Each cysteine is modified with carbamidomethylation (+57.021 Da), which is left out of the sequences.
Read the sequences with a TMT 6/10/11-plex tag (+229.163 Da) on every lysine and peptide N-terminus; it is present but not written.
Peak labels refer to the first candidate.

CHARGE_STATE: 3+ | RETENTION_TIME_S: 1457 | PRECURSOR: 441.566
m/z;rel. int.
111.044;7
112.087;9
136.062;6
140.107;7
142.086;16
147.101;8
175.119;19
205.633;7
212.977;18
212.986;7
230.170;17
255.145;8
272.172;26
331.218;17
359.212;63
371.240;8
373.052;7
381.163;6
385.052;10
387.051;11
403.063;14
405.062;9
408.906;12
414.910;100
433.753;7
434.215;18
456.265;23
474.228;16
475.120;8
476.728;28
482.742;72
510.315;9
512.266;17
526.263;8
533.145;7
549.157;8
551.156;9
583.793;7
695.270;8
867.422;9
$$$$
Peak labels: 175.119: y1, 272.172: y2, 371.240: y3, 867.422: y6, 434.215: y6 2+, 482.742: y7 2+, 359.212: b1, 456.265: b2, 476.728: b5 2+, 526.263: b6 2+, 255.145: y2-NH3, 510.315: y4-NH3, 474.228: y7-NH3 2+, 331.218: a1, 408.906: prec-H3PO4 3+, 112.087: imm. R-NH3, 230.170: cleaved tag
Candidate: EPPY[Phospho]RVPR
How sure: 0.99
Modifications: phosphorylation on Y4
Elemental formula: C54[13C]4H93N15[15N]O17P
Calculated monoisotopic mass: 1321.6747 Da
Intensity explained: 54%
Source protein: Matrin-3 (MATR3, P43243)
Order taken from the database: P3-R5

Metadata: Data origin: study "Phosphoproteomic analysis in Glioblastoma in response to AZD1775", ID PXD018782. This one is from Homo sapiens. Enzyme: trypsin. Fragmentation: HCD.